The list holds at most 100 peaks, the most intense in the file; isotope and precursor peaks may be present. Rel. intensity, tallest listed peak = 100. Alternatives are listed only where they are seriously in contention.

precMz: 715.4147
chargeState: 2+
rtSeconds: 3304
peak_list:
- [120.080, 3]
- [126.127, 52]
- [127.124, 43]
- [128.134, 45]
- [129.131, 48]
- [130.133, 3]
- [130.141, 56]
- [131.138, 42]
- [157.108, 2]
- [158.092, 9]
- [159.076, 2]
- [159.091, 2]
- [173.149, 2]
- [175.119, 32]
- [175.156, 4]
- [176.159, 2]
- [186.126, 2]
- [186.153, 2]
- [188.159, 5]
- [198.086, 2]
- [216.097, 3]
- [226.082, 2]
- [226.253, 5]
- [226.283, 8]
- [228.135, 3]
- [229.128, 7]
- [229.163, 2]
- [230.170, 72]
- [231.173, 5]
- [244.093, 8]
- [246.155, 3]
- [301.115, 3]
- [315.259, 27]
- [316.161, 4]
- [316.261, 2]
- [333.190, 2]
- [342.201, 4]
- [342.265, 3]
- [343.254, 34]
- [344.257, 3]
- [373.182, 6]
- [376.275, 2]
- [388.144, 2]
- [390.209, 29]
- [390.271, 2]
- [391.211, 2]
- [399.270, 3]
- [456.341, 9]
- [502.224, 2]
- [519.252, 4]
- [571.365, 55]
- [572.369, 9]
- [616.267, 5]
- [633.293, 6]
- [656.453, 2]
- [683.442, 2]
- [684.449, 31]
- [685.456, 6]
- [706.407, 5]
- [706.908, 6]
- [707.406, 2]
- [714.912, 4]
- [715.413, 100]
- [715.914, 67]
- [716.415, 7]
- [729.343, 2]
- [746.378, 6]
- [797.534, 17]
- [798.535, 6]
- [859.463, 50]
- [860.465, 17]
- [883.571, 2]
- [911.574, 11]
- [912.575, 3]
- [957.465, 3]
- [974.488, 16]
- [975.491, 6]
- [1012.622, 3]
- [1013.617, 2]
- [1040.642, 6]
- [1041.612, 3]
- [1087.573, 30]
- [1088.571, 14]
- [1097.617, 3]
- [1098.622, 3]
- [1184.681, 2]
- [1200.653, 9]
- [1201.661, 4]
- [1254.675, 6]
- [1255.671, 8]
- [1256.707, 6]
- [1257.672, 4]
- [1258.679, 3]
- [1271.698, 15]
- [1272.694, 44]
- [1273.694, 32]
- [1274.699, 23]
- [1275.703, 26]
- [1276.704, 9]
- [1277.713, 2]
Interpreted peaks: 175.119: y1+; 246.155: y2+; 333.190: y3+; 390.209: y4+; 519.252: y5+; 633.293: y6+; 746.378: y7+; 859.463: y8+; 974.488: y9+; 1087.573: y10+; 343.254: b1+; 456.341: b2+; 571.365: b3+; 684.449: b4+; 797.534: b5+; 911.574: b6+; 1184.681: b9+; 157.108: y1-H2O+; 158.092: y1-NH3+; 229.128: y2-NH3+; 316.161: y3-NH3+; 373.182: y4-NH3+; 502.224: y5-NH3+; 616.267: y6-NH3+; 957.465: y9-NH3+; 315.259: a1+; 656.453: a4+; 706.407: prec-H2O++; 715.413: prec++; 159.076: internal SA; 198.086: internal GSA-H2O; 216.097: internal GSA; 226.082: internal NE-H2O; 228.135: internal LN; 244.093: internal NE; 301.115: internal NEG; 342.201: internal LDL; 388.144: internal NEGS; 230.170: whole tag; 126.127: reporter ion; 127.124: reporter ion; 128.134: reporter ion; 129.131: reporter ion; 130.133: reporter ion; 130.141: reporter ion; 131.138: reporter ion; 231.173: whole tag iso1; 316.261: a1+ iso1; 344.257: b1+ iso1; 391.211: y4+ iso1; 572.369: b3+ iso1; 685.456: b4+ iso1; 706.908: prec-H2O++ iso1; 707.406: prec-H2O++ iso2; 715.914: prec++ iso1; 716.415: prec++ iso2; 798.535: b5+ iso1; 860.465: y8+ iso1; 912.575: b6+ iso1; 975.491: y9+ iso1; 1088.571: y10+ iso1
Proposed sequence: [TMT6plex]-ILDLLNEGSAR
Posterior probability: 0.99
Modified residues: a TMT 6/10/11-plex tag on the N-terminus; Precursor error: +0.6 ppm; Protein match: Kinesin-like protein KIF22 (KIF22, Q14807); Protein's organism: Homo sapiens; Measured neutral mass: 1428.815 Da

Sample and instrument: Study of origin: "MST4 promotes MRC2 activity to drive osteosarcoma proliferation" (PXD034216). The sample was obtained from Homo sapiens. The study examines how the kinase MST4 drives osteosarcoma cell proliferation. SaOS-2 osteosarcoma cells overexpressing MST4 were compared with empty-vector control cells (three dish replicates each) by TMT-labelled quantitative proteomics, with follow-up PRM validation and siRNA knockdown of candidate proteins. Conditions of this sample: strain: SaOS-2; material: osteosarcoma cells; tmt mix: MST4 overexpression and empty vector control, three replicates each. Proteolytic enzyme: trypsin. The instrument in this experiment was Orbitrap Fusion; ions were fragmented by HCD.